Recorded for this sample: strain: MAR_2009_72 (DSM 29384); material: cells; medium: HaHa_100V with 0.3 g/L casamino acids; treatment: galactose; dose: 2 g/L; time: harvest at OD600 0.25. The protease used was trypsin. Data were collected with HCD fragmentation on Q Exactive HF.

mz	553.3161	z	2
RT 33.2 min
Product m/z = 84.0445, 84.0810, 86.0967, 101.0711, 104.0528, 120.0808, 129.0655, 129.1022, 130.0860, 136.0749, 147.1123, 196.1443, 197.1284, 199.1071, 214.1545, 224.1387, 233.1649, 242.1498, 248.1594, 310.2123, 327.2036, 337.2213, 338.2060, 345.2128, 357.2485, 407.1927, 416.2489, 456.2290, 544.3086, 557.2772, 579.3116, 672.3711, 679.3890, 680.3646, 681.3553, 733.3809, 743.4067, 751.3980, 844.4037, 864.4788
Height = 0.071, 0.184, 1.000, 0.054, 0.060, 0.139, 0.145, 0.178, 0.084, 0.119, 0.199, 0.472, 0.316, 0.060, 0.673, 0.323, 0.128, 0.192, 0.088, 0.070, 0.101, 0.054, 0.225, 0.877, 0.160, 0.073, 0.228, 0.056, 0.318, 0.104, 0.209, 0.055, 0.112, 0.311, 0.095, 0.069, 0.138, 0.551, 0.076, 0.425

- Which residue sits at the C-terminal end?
  Lysine, symbol K.

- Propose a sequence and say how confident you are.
  - QIIATYAPTK, probability 0.99

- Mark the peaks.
  86.0967 immonium L/I, 345.2128 y3, 214.1545 a2, 751.3980 y7, 864.4788 y8, 224.1387 b2-H2O, 544.3086 p-H2O²⁺, 680.3646 y6, 416.2489 y4, 338.2060 b3-NH3, 579.3116 y5, 147.1123 y1, 242.1498 b2, 84.0810 immonium K-NH3, 129.1022 y1-H2O, 743.4067 b7-H2O, 136.0749 immonium Y, 327.2036 y3-H2O, 248.1594 y2, 130.0860 y1-NH3, 407.1927 internal ATYA, 84.0445 immonium Q-NH3, 733.3809 y7-H2O, 199.1071 internal PT, 672.3711 b6-H2O, 337.2213 b3-H2O, 101.0711 a1

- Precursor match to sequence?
  theoretical_mz=553.3162; error=-0.2 ppm.

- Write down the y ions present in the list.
  y1, y2, y3, y4, y5, y6, y7 and y8.